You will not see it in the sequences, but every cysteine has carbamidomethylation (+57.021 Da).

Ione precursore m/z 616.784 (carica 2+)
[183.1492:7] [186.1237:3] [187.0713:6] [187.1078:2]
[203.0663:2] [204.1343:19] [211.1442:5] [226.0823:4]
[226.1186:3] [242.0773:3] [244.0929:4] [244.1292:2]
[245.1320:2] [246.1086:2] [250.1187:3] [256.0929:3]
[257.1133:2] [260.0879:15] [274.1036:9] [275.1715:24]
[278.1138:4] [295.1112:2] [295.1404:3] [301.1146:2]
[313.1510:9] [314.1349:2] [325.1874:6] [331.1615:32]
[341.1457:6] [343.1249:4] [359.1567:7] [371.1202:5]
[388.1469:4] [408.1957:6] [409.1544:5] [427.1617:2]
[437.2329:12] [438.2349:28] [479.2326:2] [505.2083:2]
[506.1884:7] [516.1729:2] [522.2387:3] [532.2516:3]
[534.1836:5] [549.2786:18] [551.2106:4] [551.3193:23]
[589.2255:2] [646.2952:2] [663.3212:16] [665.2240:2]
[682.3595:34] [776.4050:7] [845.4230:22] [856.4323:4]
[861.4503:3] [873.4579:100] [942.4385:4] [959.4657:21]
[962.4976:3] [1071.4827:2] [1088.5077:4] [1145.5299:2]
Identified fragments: 204.13: y2 | 275.17: y3 | 438.23: y4 | 551.32: y5 | 682.36: y6 | 845.42: y7 | 959.47: y8 | 1088.51: y9 | 1145.53: y10 | 274.10: b3 | 388.15: b4 | 551.21: b5 | 186.12: y2-H2O | 187.11: y2-NH3 | 942.44: y8-NH3 | 1071.48: y9-NH3 | 256.09: b3-H2O | 371.12: b4-NH3 | 534.18: b5-NH3 | 665.22: b6-NH3 | 246.11: a3 | 301.11: GEN internal | 408.20: YML internal | 409.15: NYM internal | 479.23: MLYA internal | 522.24: NYML internal
Proposed peptides:
1. SGENYMLYAGK (0.99)
Mods: none; Molecular formula: C54H81N13O18S; Calculated mass: 1231.5543 Da; Explained intensity: 43%; Source protein: Cytochrome c oxidase assembly protein (CTHT_0013400, G0S1F4); Species: Chaetomium thermophilum; Residues the ladder does not order: G10-K11

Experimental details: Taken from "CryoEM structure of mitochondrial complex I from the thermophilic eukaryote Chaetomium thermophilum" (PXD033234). Species sampled: Thermochaetoides thermophila. Experimental condition: material: purified mitochondrial complex I. Proteins were digested with trypsin. Which instrument and fragmentation? Orbitrap Fusion Lumos and HCD.